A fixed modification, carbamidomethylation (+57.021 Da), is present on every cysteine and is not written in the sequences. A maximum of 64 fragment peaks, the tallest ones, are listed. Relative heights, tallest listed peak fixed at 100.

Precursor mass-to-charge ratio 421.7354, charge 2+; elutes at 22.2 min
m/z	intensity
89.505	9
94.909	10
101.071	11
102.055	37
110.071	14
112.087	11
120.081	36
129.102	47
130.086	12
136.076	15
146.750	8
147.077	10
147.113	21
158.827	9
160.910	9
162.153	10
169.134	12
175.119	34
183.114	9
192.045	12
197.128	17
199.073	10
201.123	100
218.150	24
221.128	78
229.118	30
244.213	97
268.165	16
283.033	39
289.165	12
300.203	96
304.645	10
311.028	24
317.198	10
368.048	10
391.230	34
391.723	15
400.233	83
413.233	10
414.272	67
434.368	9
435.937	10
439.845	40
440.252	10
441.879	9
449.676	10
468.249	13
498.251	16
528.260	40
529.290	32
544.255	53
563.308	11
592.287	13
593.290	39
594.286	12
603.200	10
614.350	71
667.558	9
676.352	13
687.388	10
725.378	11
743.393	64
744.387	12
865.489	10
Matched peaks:
mz,ion
147.113,y1 +K
218.150,y2 +A
414.272,y4 +PV
614.350,y6 +AE
743.393,y7 +E
229.118,b2 +VE
129.102,y1-H2O
130.086,y1-NH3
725.378,y7-H2O
201.123,a2
268.165,PVA internal
102.055,imm(E)
Top hit: VEAEPVAK
Match confidence: 99%
Monoisotopic mass: 841.4545 Da
Precursor mass error: +2.0 ppm
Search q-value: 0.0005
From protein: Oxysterol binding protein, putative (EHI_023470, C4LUQ6)
Protein's organism: Entamoeba histolytica
Neutral mass: 841.456 Da

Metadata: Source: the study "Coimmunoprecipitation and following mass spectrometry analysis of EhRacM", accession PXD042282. Sampled organism(s): Entamoeba histolytica HM-1:IMSS. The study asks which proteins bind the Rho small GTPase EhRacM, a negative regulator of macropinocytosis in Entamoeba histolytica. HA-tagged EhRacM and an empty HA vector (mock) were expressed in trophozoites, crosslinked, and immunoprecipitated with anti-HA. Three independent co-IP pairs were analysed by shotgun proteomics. Recorded for this sample: strain: HM-1:IMSS; material: trophozoites; genotype: HA-EhRacM overexpression; treatment: DSP crosslinking; medium: BIS medium; extract: anti-HA co-immunoprecipitation eluate. Proteolysis was carried out with trypsin. The mass spectrometer was Orbitrap Fusion Lumos.